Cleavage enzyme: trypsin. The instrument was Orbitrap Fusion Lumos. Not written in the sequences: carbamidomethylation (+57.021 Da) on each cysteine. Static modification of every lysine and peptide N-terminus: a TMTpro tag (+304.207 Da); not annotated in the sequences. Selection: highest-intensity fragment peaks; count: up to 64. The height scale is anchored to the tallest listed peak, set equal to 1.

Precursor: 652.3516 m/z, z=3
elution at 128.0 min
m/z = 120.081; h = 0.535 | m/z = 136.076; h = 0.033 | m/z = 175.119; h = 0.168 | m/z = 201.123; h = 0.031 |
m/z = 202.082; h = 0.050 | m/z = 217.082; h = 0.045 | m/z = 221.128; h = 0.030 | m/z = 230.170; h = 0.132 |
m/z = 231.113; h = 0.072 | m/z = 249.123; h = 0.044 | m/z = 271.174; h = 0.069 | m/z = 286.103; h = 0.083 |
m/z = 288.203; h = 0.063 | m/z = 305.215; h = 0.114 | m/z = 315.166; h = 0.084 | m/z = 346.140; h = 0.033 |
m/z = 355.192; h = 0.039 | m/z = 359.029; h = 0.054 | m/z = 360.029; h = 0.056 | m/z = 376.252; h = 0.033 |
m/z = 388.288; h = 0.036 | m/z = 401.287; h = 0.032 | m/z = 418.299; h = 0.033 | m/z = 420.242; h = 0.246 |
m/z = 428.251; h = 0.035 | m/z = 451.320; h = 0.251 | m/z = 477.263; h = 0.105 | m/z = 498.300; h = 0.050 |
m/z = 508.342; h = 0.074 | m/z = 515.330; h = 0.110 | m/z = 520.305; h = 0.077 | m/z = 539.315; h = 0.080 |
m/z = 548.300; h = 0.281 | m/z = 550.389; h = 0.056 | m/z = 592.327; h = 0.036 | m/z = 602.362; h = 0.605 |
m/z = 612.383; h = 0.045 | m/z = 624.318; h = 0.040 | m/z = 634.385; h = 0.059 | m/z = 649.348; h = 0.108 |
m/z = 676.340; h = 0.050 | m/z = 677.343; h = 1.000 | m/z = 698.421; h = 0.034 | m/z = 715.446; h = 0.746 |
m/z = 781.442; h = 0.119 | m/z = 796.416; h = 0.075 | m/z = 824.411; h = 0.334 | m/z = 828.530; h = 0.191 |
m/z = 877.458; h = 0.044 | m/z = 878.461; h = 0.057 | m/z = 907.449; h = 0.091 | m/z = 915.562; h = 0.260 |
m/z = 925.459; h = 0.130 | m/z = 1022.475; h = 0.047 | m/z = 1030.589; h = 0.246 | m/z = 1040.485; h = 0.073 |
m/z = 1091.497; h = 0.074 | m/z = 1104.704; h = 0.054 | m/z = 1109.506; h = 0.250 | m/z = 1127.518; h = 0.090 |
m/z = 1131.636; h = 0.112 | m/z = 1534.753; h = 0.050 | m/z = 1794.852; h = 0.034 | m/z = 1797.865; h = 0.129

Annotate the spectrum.
175.12: y1, 288.20: y2, 401.29: y3, 515.33: y4, 602.36: y5, 715.45: y6, 828.53: y7, 915.56: y8, 1030.59: y9, 1131.64: y10, 420.24: b1, 477.26: b2, 548.30: b3, 677.34: b4, 824.41: b5, 925.46: b6, 1040.49: b7, 1127.52: b8, 271.17: y2-NH3, 498.30: y4-NH3, 698.42: y6-NH3, 907.45: b6-H2O, 1022.48: b7-H2O, 1109.51: b8-H2O, 520.31: a3, 649.35: a4, 796.42: a5, 201.12: int. SL, 202.08: int. SN, 217.08: int. TD, 221.13: int. FT-CO, 231.11: int. FT-H2O, 249.12: int. FT, 315.17: int. ISN, 428.25: int. LISN, 120.08: F immonium, 305.22: intact tag

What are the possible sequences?
N[Deamidated]GAEFTDSLISNLLR, 99%

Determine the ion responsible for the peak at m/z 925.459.
Peak at m/z 925.459, assigned b6: the first 6 residues (NGAEFT), charge 1+.

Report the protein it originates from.
ATP-dependent RNA helicase DHX8 (Dhx8, A2A4P0), residues 73 to 87.

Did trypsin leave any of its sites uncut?
Missed cleavages: none.